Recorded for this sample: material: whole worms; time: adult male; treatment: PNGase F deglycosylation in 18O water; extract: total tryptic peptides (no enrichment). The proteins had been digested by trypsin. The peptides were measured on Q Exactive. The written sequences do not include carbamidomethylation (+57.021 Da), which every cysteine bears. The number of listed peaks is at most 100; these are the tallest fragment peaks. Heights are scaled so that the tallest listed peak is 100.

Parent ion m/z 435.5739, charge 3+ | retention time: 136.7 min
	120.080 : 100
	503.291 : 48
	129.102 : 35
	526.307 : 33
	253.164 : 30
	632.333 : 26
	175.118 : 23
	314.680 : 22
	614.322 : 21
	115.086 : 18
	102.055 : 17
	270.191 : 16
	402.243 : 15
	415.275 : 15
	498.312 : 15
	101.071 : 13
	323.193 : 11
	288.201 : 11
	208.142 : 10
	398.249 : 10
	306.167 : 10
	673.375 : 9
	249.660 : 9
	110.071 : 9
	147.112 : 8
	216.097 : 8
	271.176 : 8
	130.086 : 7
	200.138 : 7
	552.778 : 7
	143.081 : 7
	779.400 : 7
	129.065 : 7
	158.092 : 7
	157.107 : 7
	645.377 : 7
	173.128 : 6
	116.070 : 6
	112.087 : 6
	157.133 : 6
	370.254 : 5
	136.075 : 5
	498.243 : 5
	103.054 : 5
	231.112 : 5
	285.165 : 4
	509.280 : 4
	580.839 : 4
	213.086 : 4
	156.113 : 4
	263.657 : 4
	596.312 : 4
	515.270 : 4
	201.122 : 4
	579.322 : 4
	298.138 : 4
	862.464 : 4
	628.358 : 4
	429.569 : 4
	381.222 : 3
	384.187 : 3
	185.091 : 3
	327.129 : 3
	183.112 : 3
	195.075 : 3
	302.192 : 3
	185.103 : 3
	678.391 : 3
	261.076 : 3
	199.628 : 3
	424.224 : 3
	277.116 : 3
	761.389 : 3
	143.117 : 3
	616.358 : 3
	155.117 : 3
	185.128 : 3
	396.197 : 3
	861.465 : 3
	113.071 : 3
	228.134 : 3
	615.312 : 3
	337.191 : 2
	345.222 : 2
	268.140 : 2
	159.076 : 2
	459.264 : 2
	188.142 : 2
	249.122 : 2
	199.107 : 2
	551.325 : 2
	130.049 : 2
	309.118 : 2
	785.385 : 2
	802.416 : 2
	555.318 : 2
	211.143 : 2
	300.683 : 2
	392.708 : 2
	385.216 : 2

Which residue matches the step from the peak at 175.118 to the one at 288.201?
The gap amounts to 113.083; the matching residue is leucine or isoleucine (L/I) at residue mass 113.084.

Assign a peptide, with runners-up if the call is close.
LRQQFETNIR - 0.99

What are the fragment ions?
m/z 101.07: imm(Q)
m/z 102.06: imm(E)
m/z 112.09: imm(R-NH3)
m/z 120.08: imm(F)
m/z 157.11: y1-H2O
m/z 158.09: y1-NH3
m/z 175.12: y1
m/z 199.63: b3 2+
m/z 200.14: int. NI-CO
m/z 216.10: int. TN
m/z 228.13: int. NI
m/z 249.12: int. FE-CO
m/z 253.16: b2-NH3
m/z 263.66: b4 2+
m/z 270.19: b2
m/z 271.18: y2-NH3
m/z 277.12: int. FE
m/z 285.17: int. RQ
m/z 288.20: y2
m/z 337.19: b5 2+
m/z 370.25: a3
m/z 381.22: b3-NH3
m/z 385.22: y3-NH3
m/z 392.71: b6-H2O 2+
m/z 398.25: b3
m/z 402.24: y3
m/z 429.57: precursor-H2O 3+
m/z 498.31: a4
m/z 503.29: y4
m/z 509.28: b4-NH3
m/z 526.31: b4
m/z 596.31: y9 2+
m/z 614.32: y5-H2O
m/z 615.31: y5-NH3
m/z 632.33: y5
m/z 645.38: a5
m/z 673.38: b5
m/z 761.39: y6-H2O
m/z 779.40: y6
m/z 785.39: b6-NH3
m/z 802.42: b6

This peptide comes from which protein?
Major antigen (Bma-lfi-1.2, A0A4E9EQ38), residues 323 to 332.

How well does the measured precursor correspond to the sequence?
From the calculated m/z, 435.5738, an error of +0.1 ppm follows.